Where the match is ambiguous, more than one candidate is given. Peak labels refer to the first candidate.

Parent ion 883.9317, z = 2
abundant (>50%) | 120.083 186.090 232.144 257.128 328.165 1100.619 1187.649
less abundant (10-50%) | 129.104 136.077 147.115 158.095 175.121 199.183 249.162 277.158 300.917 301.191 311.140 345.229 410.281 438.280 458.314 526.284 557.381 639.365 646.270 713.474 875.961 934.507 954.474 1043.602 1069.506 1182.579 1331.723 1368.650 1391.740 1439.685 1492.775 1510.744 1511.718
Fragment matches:
* 120.083 = Imm-F
* 129.104 = y1-H2O
* 147.115 = y1
* 158.095 = a2
* 186.090 = b2
* 257.128 = b3
* 311.140 = b4-NH3
* 328.165 = b4
* 639.365 = y5
* 954.474 = y8
* 1069.506 = y9
* 1182.579 = y10
* 1368.650 = y12
* 1439.685 = y13
* 1510.744 = y14
Possible sequences:
- NAAAAGELDAEDLTFMK, secure, 99%
Modifications: none; Molecular formula: C75H119N19O28S; Calculated mass: 1765.8193 Da; Precursor mass error: +16.7 ppm; Bond coverage: 9 of 16; Order taken from the database: N1-A2, G6-E7, A10-D12, L13-M16

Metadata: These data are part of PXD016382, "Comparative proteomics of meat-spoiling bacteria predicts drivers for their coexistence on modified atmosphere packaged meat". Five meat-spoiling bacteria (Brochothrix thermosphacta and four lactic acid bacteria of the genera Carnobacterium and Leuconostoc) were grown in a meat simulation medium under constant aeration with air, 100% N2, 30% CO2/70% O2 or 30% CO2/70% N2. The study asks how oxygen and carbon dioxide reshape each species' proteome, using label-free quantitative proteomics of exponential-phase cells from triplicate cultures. Recorded for this sample: material: bacterial cells; medium: meat simulation medium; time: exponential growth phase. Digestion enzyme: trypsin. Spectra were acquired by HCD fragmentation; the instrument was Q Exactive HF-X.